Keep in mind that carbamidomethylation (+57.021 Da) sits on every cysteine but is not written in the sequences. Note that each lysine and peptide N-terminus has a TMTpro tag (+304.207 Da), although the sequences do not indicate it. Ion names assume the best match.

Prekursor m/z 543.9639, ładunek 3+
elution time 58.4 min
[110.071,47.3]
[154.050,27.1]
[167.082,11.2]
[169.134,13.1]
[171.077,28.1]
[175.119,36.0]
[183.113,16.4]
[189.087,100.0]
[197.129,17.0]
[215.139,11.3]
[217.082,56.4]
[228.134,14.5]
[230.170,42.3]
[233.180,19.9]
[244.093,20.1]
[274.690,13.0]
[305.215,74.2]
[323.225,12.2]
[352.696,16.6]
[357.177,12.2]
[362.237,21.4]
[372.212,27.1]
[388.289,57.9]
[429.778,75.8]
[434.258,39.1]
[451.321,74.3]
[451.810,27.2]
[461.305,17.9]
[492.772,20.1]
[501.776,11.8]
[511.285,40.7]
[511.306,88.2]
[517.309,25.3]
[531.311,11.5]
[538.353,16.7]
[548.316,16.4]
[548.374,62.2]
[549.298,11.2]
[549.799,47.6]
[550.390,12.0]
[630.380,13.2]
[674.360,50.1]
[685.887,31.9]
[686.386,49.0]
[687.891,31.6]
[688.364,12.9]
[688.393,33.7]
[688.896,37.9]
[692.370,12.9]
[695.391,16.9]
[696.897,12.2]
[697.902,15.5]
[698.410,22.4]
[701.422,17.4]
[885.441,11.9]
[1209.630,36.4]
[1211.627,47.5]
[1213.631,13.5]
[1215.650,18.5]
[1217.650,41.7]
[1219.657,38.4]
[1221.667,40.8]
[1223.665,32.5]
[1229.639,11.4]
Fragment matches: 451.321 y1 +K, 548.374 y2 +P, 274.690 y2^2, 429.778 y5^2 +PGR, 362.237 b1 +G, 548.316 b2 +W, 674.360 b4-98, 492.772 b7-98^2, 511.306 p-98^3, 305.215 whole tag
Proposed sequence: GWGS(ph)PGRPK, 99%
Molecular formula: C58[13C]14H115N16[15N]4O20P; Mass error: +0.8 ppm; Share of listed intensity explained: 26%; Bonds covered: 5 of 8; Protein match: Zinc finger SWIM domain-containing protein 8 (ZSWIM8, A7E2V4); Position in protein: 1127-1135; Measured neutral mass: 1628.870 Da; Order taken from the database: G3-S4, P5-R7

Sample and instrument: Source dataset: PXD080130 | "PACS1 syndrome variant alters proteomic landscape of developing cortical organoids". Organism of origin: Homo sapiens. The sample: material: cortical organoids. Protein digestion was performed with trypsin. The spectra come from Orbitrap Fusion Lumos, and fragmentation was by HCD.